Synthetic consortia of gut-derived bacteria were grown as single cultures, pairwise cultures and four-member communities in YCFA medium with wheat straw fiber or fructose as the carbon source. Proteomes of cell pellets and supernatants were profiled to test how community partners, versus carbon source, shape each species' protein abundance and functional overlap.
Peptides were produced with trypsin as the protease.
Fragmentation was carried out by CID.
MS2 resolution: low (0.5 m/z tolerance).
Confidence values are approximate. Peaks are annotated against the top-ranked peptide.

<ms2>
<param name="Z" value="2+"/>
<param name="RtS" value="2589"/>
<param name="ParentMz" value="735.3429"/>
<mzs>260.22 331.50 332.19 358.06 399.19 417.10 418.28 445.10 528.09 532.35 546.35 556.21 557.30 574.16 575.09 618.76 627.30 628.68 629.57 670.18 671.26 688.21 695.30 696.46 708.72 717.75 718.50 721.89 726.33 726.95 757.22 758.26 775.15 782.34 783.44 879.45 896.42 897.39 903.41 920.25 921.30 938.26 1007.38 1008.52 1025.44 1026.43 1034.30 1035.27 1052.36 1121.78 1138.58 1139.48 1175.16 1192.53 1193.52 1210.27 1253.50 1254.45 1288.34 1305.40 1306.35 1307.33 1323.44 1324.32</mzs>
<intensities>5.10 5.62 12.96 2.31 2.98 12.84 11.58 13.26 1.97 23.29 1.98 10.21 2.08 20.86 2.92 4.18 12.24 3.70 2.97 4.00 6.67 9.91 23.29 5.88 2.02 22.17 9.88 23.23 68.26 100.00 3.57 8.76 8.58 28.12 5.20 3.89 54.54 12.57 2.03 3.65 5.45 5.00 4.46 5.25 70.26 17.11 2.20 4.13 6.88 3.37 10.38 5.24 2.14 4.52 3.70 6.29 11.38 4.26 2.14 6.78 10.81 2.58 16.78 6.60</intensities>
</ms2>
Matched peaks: 260.22 (y2 +LK), 532.35 (y5 +NSA), 695.30 (y6 +Y), 782.34 (y7 +S), 896.42 (y8 +N), 1025.44 (y9 +E), 1138.58 (y10 +I), 1253.50 (y11 +D), 627.30 (y11^2+), 332.19 (b3 +TDD), 445.10 (b4 +I), 574.16 (b5 +E), 688.21 (b6 +N), 775.15 (b7 +S), 938.26 (b8 +Y), 1052.36 (b9 +N), 1323.44 (b12 +SAL), 879.45 (y8-NH3), 1007.38 (y9-H2O), 556.21 (b5-H2O), 670.18 (b6-H2O), 671.26 (b6-NH3), 757.22 (b7-H2O), 758.26 (b7-NH3), 920.25 (b8-H2O), 921.30 (b8-NH3), 1034.30 (b9-H2O), 1035.27 (b9-NH3), 1192.53 (b11-H2O), 417.10 (a4), 726.33 (precursor-H2O^2+), 557.30 (b5-H2O isotope), 575.09 (b5 isotope), 696.46 (y6 isotope), 783.44 (y7 isotope), 897.39 (y8 isotope), 1026.43 (y9 isotope), 1254.45 (y11 isotope), 1324.32 (b12 isotope)
Candidates:
1. TDDIENSYNSALK: confident
Formula: C61H96N16O26
Calculated monoisotopic mass: 1468.6682 Da
Explained intensity: 68%
Cleavages seen: 10 of 12
Protein match: Anthranilate synthase component 1 (trpE, A0A1M5W621)
Position in protein: 178-190
Protein's organism: Butyrivibrio fibrisolvens